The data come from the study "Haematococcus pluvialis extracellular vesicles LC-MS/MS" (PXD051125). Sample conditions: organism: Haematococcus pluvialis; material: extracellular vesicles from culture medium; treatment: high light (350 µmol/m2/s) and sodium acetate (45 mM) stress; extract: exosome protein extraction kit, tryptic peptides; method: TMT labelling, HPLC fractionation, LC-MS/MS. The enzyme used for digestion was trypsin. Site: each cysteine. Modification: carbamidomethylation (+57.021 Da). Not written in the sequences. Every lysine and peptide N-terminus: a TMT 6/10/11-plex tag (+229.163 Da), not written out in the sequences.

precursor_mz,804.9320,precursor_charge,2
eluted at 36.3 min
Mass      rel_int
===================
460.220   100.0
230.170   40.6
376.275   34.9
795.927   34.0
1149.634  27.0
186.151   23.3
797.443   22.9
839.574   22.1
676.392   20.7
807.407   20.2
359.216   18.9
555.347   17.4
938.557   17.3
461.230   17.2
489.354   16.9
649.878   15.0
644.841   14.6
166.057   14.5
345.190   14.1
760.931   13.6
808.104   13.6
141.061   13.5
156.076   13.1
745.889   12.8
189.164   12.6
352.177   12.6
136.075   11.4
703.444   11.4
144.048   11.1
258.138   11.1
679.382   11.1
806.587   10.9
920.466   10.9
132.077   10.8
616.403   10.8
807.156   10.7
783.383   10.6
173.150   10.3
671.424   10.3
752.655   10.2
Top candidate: DDPDTFAELK (prob. 45%)
Neutral mass: 1607.849 Da
Assignments:
460.220,b(2)+
230.170,cleaved tag
376.275,y(1)+
795.927,prec-H2O++
1149.634,y(8)+
489.354,y(2)+
671.424,y(4)-H2O+